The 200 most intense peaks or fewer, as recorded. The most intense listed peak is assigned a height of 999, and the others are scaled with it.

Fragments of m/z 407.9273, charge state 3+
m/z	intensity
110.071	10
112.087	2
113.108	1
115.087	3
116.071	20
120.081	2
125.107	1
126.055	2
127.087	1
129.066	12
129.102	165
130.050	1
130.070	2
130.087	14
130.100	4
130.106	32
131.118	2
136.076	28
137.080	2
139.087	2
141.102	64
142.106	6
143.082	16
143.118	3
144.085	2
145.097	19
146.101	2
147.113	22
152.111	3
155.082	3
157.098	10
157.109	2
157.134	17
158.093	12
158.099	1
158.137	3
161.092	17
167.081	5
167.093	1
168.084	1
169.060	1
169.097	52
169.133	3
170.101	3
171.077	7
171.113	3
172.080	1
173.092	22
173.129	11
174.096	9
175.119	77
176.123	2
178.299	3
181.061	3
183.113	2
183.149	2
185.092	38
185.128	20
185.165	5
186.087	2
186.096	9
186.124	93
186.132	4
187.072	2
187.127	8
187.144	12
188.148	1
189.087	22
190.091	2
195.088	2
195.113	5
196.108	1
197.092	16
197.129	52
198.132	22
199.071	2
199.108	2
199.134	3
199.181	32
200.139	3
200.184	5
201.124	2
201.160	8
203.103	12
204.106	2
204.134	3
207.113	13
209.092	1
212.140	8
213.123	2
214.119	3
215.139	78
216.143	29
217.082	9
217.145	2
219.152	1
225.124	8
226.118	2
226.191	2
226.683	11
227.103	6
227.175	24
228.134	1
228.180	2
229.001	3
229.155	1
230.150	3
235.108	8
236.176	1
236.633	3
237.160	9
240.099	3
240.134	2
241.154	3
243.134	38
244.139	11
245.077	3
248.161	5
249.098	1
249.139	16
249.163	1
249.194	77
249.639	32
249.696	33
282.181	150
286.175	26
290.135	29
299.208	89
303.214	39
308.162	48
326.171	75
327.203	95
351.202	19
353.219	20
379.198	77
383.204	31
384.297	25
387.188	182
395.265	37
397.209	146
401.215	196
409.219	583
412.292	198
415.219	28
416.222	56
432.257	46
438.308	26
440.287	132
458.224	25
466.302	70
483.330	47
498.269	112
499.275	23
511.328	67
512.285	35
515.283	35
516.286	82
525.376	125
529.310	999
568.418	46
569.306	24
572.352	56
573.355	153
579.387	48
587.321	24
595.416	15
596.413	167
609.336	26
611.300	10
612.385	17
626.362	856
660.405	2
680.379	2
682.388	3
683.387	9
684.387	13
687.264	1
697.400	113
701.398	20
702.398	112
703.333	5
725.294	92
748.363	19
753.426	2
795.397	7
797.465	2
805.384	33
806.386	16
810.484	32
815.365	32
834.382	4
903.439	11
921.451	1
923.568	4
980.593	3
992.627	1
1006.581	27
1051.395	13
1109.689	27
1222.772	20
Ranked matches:
1. (+57.02)-IKIIAPPERK	toss-up, 55%
2. IK(+57.02)IIAPPERK	long shot, 20%
Positional isomers that this scan does not fully resolve.
Neutral mass: 1220.760 Da
Peak annotations (best match): {"112.087": "imm(R-NH3)", "129.102": "y(1)-H2O", "130.087": "y(1)-NH3", "141.102": "b(2)-H2O^2", "143.118": "a(1)", "147.113": "y(1)", "152.111": "y(2)^2", "157.134": "int IA-CO", "158.137": "int IA-CO M+1", "169.097": "int AP", "170.101": "int AP M+1", "171.113": "b(1)", "185.128": "int IA", "195.113": "int PP", "199.108": "int PE-CO", "199.181": "int II-CO", "200.184": "int II-CO M+1", "209.092": "int PE-H2O", "227.103": "int PE", "227.175": "int II", "228.180": "int II M+1", "282.181": "b(2)-NH3", "299.208": "b(2)", "303.214": "y(2)", "383.204": "int PER", "384.297": "a(3)", "395.265": "b(3)-NH3", "412.292": "b(3)", "432.257": "y(3)", "512.285": "y(4)-NH3", "525.376": "b(4)", "529.310": "y(4)", "568.418": "a(5)", "579.387": "b(5)-NH3", "596.413": "b(5)", "609.336": "y(5)-NH3", "626.362": "y(5)", "680.379": "y(6)-NH3", "697.400": "y(6)", "810.484": "y(7)", "923.568": "y(8)"}

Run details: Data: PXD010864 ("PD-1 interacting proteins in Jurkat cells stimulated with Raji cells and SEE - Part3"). Origin (species): Homo sapiens. Recorded for this sample: strain: Jurkat T cells with Raji B cells; material: cell lysate; extract: Strep-Tactin affinity purification of PD-1 complexes. Digestion protease: trypsin. Instrument of acquisition: Orbitrap Fusion Lumos. Fragment m/z values are singly charged equivalents where a charge could be assigned, and as recorded otherwise.